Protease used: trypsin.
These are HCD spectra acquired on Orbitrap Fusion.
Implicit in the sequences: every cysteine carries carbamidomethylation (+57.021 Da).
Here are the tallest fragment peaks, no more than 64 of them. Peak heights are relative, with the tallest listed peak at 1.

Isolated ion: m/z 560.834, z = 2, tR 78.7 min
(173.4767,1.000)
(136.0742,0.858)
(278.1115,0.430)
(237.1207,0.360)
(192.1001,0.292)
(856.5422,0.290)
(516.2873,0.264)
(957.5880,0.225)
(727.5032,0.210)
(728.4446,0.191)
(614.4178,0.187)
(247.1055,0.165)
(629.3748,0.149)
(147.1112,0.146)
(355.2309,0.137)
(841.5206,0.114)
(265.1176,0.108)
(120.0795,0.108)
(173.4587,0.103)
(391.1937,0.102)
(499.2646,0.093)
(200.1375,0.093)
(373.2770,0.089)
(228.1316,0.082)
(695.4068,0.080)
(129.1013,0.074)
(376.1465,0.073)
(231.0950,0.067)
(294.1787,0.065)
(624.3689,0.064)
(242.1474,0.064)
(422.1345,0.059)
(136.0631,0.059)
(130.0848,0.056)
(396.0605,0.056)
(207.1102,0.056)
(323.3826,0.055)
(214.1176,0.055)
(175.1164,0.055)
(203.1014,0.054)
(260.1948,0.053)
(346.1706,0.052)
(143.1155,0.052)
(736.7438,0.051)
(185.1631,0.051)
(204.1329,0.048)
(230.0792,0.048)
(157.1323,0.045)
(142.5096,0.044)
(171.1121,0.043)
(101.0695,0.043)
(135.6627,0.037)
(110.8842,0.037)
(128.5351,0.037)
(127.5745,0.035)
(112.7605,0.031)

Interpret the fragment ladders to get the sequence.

Precursor at m/z 560.834 and 2+, hence neutral mass 1119.653 Da.

y series, read from the C-terminus, starting from water plus a proton (19.018):
y1 147.1112: +128.0934 = K
y2 260.1948: +113.0836 = L/I
y3 373.2770: +113.0822 = L/I
y5 614.4178: +241.1408 = tentatively L/I + Q, order unknown
y6 727.5032: +113.0854 = L/I
y7 856.5422: +129.0390 = E
y8 957.5880: +101.0458 = T
What is left from the last y ion to MH+: 163.07 = Y

Reading, N- to C-terminus: YTEL{241.1408}LLK (unresolved stretches are given as masses). L = Leu or Ile.

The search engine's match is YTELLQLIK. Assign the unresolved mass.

241.1408 = LQ (calculated 241.143)
Calculated mass 1119.654 Da; observed 1119.653 Da.

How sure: very high, 99%
Matched peaks:
101.0695	Q immonium
129.1013	y1-H2O
130.0848	y1-NH3
136.0742	Y immonium
147.1112	y1
237.1207	a2
247.1055	b2-H2O
260.1948	y2
265.1176	b2
355.2309	int LLQ
373.2770	y3
376.1465	b3-H2O
614.4178	y5
727.5032	y6
856.5422	y7
957.5880	y8
Probable second peptide in the scan: YNIVLPPFR/2 at m/z 559.82, with y1 175.1164, b2 278.1115, b3 391.1937, y4 516.2873, y5 629.3748, y7 841.5206